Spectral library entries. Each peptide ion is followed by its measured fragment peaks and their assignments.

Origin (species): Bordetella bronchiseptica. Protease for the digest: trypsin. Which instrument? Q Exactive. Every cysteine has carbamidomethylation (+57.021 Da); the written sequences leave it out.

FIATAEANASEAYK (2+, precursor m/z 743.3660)
120.081;100.00 (immonium F)
233.165;96.78 (a(2))
261.160;38.96 (b(2))
110.072;37.99
175.119;19.34
1225.576;19.01 (y(12))
143.118;17.48
129.103;16.56 (y(1)-H2O)
147.113;15.33 (y(1))
101.072;14.99
136.076;12.84 (immonium Y)
173.092;12.36 (int AT)
1053.485;12.05 (y(10))
262.119;11.46
1024.618;11.46
226.118;10.81
982.447;10.75 (y(9))
853.403;10.27 (y(8))
171.113;9.81
187.144;9.80
381.216;9.67 (y(3))
155.081;9.64 (int AT-H2O)
332.197;9.26 (b(3))
782.363;9.06 (y(7))
597.290;8.48 (y(5))
310.176;7.70 (y(2))
668.327;7.64 (y(6))
1154.548;7.39 (y(11))
145.097;6.93 (int AT-CO)
130.086;6.31 (y(1)-NH3)
127.087;5.65
103.055;5.17
201.087;5.13 (int AE)
185.128;5.08 (int IA)
814.470;5.06
158.093;4.86 (int AN-CO)
272.168;4.80
186.087;4.75 (int AN)
183.150;4.54
104.454;4.30
115.087;4.25
102.055;4.19 (immonium E)
510.256;4.15 (y(4))
373.171;3.99 (int ATAE)
254.149;3.85
288.118;3.77 (int ASE)
341.145;3.65
415.237;3.62 (b(4)-H2O)
268.166;3.60
271.140;3.54
157.134;3.50 (int IA-CO)
204.134;3.50
765.340;3.46 (y(7)-NH3)
315.131;3.37 (int EAN)
783.376;3.34
1285.677;3.19
143.082;3.17
169.098;3.13
220.093;3.13
1155.537;3.13
1051.491;2.97
297.118;2.94 (int EAN-H2O)
1026.459;2.81
276.167;2.79
Confidence: 0.99